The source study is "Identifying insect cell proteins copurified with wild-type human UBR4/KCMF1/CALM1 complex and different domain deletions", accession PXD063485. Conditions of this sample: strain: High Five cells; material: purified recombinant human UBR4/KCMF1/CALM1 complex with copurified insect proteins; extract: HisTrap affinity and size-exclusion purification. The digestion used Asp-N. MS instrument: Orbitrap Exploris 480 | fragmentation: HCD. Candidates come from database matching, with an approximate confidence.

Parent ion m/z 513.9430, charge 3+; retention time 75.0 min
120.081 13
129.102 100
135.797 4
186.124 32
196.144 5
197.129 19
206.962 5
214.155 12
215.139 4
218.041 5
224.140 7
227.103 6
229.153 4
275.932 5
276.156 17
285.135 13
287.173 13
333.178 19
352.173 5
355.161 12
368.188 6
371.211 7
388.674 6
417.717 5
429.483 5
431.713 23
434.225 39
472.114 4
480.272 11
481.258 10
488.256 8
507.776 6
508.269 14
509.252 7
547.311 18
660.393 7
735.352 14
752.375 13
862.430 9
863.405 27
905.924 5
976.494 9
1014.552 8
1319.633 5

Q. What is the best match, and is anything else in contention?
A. QLFHPEQLITGKE
ID confidence: 0.85
Not ruled out: QIFHPEQLITGKE (0.15)

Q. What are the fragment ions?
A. imm. F at 120.081; internal GK at 186.124; internal IT-H2O at 197.129; a2 at 214.155; internal IT at 215.139; b2-H2O at 224.140; internal PE at 227.103; y2 at 276.156; internal FH at 285.135; internal TGK at 287.173; y3 at 333.178; internal PEQ at 355.161; b3-H2O at 371.211; b7-H2O 2+ at 431.713; y4 at 434.225; b8-H2O 2+ at 488.256; y9 2+ at 507.776; precursor-NH3 3+ at 508.269; b4-NH3 at 509.252; y5 at 547.311; y6 at 660.393; b6-NH3 at 735.352; b6 at 752.375; b7-H2O at 862.430; b7-NH3 at 863.405; b8-NH3 at 976.494; y9 at 1014.552

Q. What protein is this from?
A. Tubulin alpha chain (LOC113497986, A0A2H4WW89), residues 85 to 97 (other genes whose proteins hold it: 2).

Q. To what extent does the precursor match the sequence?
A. m/z (calc) = 513.9437; error = -1.4 ppm.